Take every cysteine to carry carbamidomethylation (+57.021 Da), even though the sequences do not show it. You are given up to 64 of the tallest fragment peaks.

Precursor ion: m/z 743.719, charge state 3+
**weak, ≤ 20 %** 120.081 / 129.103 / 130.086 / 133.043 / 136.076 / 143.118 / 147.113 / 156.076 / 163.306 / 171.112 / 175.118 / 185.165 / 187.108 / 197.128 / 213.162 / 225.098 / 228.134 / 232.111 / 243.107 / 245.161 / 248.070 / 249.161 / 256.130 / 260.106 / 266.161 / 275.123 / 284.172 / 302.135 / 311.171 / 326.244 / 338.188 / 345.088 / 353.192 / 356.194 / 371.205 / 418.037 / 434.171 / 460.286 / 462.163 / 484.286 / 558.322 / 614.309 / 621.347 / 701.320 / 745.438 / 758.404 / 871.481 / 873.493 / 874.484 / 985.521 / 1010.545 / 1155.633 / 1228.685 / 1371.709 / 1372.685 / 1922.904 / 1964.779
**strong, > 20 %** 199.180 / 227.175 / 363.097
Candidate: LLVCSDVASEGINLHHLSHK
Reliability: near certain
Theoretical neutral mass: 2228.1372 Da | Taxon: Proteus mirabilis
Identified fragments: 147.11 -> y1 | 284.17 -> y2 | 371.21 -> y3 | 484.29 -> y4 | 621.35 -> y5 | 758.40 -> y6 | 871.48 -> y7 | 985.52 -> y8 | 1155.63 -> y10 | 1371.71 -> y12 | 227.18 -> b2 | 326.24 -> b3 | 129.10 -> y1-H2O | 130.09 -> y1-NH3 | 266.16 -> y2-H2O | 353.19 -> y3-H2O | 199.18 -> a2 | 143.12 -> int. VA-CO | 171.11 -> int. VA | 225.10 -> int. SH | 228.13 -> int. IN | 232.11 -> int. VC-CO | 248.07 -> int. CS | 260.11 -> int. VC | 275.12 -> int. HH | 302.14 -> int. SDV | 345.09 -> int. CSD-H2O | 363.10 -> int. CSD | 462.16 -> int. VCSD | 133.04 -> immonium C(cam)

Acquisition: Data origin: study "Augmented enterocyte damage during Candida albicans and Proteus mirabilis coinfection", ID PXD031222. The study's record names Candida albicans and Proteus mirabilis HI4320. Pellets were bead-beaten in SDS lysis buffer; supernatants were concentrated on C4 SPE. Proteins were reduced, alkylated, acetone-precipitated and digested with trypsin/LysC. Nano-LC on a 50 cm C18 column, positive ESI, Q Exactive HF data-dependent Top15 HCD, label-free. Recorded for this sample: strain: HI4320; medium: KBM cell culture medium; treatment: none (unconditioned medium); time: 5 h. Digestion was done with trypsin. The measurements were made on Q Exactive HF.